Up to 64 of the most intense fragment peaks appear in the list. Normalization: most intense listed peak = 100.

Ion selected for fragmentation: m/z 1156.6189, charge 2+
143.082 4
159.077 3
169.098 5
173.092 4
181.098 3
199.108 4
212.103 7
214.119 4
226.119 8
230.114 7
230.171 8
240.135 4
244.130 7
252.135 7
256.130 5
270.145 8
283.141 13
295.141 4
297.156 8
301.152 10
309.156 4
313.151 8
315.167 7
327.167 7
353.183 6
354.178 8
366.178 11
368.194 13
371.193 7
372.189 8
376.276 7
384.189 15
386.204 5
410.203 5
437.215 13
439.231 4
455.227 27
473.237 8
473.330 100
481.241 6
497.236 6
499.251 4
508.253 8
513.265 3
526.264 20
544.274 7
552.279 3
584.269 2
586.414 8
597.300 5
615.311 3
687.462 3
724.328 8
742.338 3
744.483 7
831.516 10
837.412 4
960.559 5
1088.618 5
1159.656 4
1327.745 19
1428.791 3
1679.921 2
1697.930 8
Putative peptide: AASAATAAPTATPAAQESGTIPK(+229.16)
Posterior probability: 0.99
Alternatives: none close
PTMs: a TMT 6/10/11-plex tag on K23; Theoretical neutral mass: 2311.2222 Da; Mass error: +0.4 ppm; Share of listed intensity explained: 75%; Bond coverage: 18 of 22; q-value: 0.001; Organism: Homo sapiens; Neutral mass: 2311.223 Da; Order not shown by the fragments: P9-A11, P13-A14
Labelled peaks:
143.082 4 b2
159.077 3 internal-AS
169.098 5 internal-AP
173.092 4 internal-AT
181.098 3 internal-PT-H2O
199.108 4 internal-PT
212.103 7 b3-H2O
214.119 4 ?
226.119 8 internal-AAT-H2O
230.114 7 b3
230.171 8 intact tag
240.135 4 internal-AAP
244.130 7 internal-AAT
252.135 7 internal-APT-H2O
256.130 5 ?
270.145 8 internal-APT
283.141 13 b4-H2O
295.141 4 ?
297.156 8 ?
301.152 10 b4
309.156 4 ?
313.151 8 ?
315.167 7 internal-AATA
327.167 7 ?
353.183 6 ?
354.178 8 b5-H2O
366.178 11 ?
368.194 13 internal-PAAQ
371.193 7 internal-PTAT
372.189 8 b5
376.276 7 y1
384.189 15 ?
386.204 5 ?
410.203 5 ?
437.215 13 ?
439.231 4 ?
455.227 27 b6-H2O
473.237 8 b6
473.330 100 y2
481.241 6 ?
497.236 6 internal-PAAQE
499.251 4 ?
508.253 8 ?
513.265 3 ?
526.264 20 b7-H2O
544.274 7 b7
552.279 3 ?
584.269 2 internal-PAAQES
586.414 8 y3
597.300 5 b8-H2O
615.311 3 b8
687.462 3 y4
724.328 8 ?
742.338 3 ?
744.483 7 y5
831.516 10 y6
837.412 4 ?
960.559 5 y7
1088.618 5 y8
1159.656 4 y9
1327.745 19 y11
1428.791 3 y12
1679.921 2 y15-H2O
1697.930 8 y15

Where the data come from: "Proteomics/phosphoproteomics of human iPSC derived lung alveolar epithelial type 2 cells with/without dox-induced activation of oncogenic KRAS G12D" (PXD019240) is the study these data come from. The sample originates from Homo sapiens. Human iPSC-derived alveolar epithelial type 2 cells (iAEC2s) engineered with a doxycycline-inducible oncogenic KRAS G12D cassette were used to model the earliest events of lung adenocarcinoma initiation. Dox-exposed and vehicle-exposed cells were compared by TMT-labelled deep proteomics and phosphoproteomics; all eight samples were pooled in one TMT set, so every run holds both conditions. Sample conditions: strain: iPSC line with NKX2-1 GFP and SFTPC tdTomato reporters; material: iPSC-derived alveolar epithelial type 2 cells; genotype: doxycycline-inducible KRAS G12D in AAVS1; extract: whole proteome; tmt mix: doxycycline vs vehicle. The peptides come from proteins digested with trypsin. Spectrometer: Q Exactive HF-X. Fragment m/z values are singly charged equivalents where a charge could be assigned, and as recorded otherwise.